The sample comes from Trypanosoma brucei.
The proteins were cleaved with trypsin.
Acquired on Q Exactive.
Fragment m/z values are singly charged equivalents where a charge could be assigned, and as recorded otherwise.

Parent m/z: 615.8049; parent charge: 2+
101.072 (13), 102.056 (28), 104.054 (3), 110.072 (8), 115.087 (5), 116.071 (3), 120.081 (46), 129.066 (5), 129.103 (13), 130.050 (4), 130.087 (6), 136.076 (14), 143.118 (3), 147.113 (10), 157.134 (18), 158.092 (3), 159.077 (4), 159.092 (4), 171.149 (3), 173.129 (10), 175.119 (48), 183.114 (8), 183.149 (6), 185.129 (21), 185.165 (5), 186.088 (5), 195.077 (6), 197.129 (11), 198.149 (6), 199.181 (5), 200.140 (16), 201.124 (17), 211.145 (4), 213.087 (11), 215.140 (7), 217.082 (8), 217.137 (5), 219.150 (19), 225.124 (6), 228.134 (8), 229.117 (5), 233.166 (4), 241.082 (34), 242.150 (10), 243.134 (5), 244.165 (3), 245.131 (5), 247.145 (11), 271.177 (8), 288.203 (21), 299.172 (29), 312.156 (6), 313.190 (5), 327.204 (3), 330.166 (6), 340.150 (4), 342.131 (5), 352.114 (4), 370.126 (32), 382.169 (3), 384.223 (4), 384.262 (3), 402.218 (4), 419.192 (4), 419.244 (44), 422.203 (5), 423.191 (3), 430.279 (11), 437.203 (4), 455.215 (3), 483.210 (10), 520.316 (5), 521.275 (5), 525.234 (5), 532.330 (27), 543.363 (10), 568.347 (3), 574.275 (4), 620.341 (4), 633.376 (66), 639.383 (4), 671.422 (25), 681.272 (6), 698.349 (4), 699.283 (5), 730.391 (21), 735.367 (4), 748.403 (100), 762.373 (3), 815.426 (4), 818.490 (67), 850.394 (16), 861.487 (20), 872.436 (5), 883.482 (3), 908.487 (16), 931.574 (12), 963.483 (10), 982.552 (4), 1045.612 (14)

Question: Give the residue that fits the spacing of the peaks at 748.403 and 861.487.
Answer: The gap equals 113.084 and corresponds to leucine or isoleucine (L/I), which has a residue mass of 113.084.

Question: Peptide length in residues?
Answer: 10 amino acid residues.

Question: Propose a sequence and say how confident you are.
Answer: (pyro)-QEELDTLMLR, confident, 99%

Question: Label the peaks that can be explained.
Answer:
* 101.072 = immonium Q
* 102.056 = immonium E
* 104.054 = immonium M
* 158.092 = y1-NH3
* 175.119 = y1
* 213.087 = a2
* 241.082 = b2
* 271.177 = y2-NH3
* 288.203 = y2
* 312.156 = int(LDT-H2O)
* 330.166 = int(LDT)
* 342.131 = a3
* 352.114 = b3-H2O
* 370.126 = b3
* 402.218 = y3-NH3
* 419.244 = y3
* 455.215 = a4
* 483.210 = b4
* 532.330 = y4
* 633.376 = y5
* 681.272 = b6-H2O
* 699.283 = b6
* 730.391 = y6-H2O
* 748.403 = y6
* 861.487 = y7

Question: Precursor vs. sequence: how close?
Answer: m/z calculated: 615.8054. Resulting error: -0.8 ppm.

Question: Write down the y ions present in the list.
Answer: y1, y2, y3, y4, y5, y6 and y7.

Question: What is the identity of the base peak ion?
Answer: m/z 748.403 is due to y6, that is, the last 6 residues (DTLMLR), charge 1+.

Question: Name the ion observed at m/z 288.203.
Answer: What appears at m/z 288.203 is y2, namely the last 2 residues (LR), charge 1+.